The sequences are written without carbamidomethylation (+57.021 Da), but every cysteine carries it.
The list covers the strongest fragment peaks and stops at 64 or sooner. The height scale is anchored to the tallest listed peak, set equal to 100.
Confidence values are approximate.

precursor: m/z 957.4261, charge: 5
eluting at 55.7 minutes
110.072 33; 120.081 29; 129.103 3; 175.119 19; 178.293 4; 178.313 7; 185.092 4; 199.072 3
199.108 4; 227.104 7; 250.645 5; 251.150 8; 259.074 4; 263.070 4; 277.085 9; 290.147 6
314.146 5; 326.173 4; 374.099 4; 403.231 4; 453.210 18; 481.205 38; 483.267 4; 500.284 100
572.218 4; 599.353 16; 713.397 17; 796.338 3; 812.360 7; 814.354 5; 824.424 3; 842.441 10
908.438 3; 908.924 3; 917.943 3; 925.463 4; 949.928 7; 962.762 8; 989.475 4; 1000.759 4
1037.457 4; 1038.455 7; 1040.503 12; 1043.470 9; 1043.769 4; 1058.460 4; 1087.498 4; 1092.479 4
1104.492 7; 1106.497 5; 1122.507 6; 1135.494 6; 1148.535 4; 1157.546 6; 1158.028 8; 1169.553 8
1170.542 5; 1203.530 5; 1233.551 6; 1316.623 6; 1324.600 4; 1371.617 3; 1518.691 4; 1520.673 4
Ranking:
* DDLHPSFPEVSFFHSEENKAPESEELEM(ox)EFEDM(ox)ENVPLDR 90%
Modifications: oxidation on M28 and oxidation on M33
Error: +8.4 ppm
Backbone bonds with an ion: 15 of 39
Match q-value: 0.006
Protein: Insulin receptor (INSR, P06213)
Residues: 1292-1331
Taxon: Homo sapiens
Observed mass: 4782.094 Da
Order not fixed by the main ion series: D1-H4, P5-F7, P8-E9, V10-F12, H14-F30
Fragment assignments:
110.072 33 <immonium H>; 120.081 29 <immonium F>; 129.103 3 <?>; 175.119 19 <y1>; 178.293 4 <?>; 178.313 7 <?>; 185.092 4 <int PS>; 199.072 3 <?>
199.108 4 <int PE-CO>; 227.104 7 <int PE>; 250.645 5 <y4++>; 251.150 8 <int LH>; 259.074 4 <int EM(ox)-H2O>; 263.070 4 <int DM(ox)>; 277.085 9 <int EM(ox)>; 290.147 6 <y2>
314.146 5 <?>; 326.173 4 <int PEV>; 374.099 4 <?>; 403.231 4 <y3>; 453.210 18 <a4>; 481.205 38 <b4>; 483.267 4 <?>; 500.284 100 <y4>
572.218 4 <int PESEE>; 599.353 16 <y5>; 713.397 17 <y6>; 796.338 3 <?>; 812.360 7 <b7>; 814.354 5 <?>; 824.424 3 <y7-H2O>; 842.441 10 <y7>
908.438 3 <?>; 908.924 3 <?>; 917.943 3 <?>; 925.463 4 <?>; 949.928 7 <?>; 962.762 8 <?>; 989.475 4 <y8>; 1000.759 4 <?>
1037.457 4 <?>; 1038.455 7 <b9>; 1040.503 12 <y9-CH4SO>; 1043.470 9 <?>; 1043.769 4 <?>; 1058.460 4 <?>; 1087.498 4 <?>; 1092.479 4 <?>
1104.492 7 <y9>; 1106.497 5 <?>; 1122.507 6 <?>; 1135.494 6 <?>; 1148.535 4 <?>; 1157.546 6 <?>; 1158.028 8 <?>; 1169.553 8 <y10-CH4SO>
1170.542 5 <?>; 1203.530 5 <?>; 1233.551 6 <y10>; 1316.623 6 <y11-CH4SO>; 1324.600 4 <?>; 1371.617 3 <b12>; 1518.691 4 <b13>; 1520.673 4 <?>

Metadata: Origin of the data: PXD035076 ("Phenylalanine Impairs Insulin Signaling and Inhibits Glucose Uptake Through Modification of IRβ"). Source organism: Homo sapiens. Sample conditions: strain: HepG2; material: cells; genotype: ectopic expression of FLAG-tagged insulin receptor; extract: anti-FLAG immunoprecipitation of insulin receptor, on-bead trypsin digest. The peptides come from proteins digested with trypsin. Spectra were acquired by HCD fragmentation; the instrument was Orbitrap Fusion Lumos.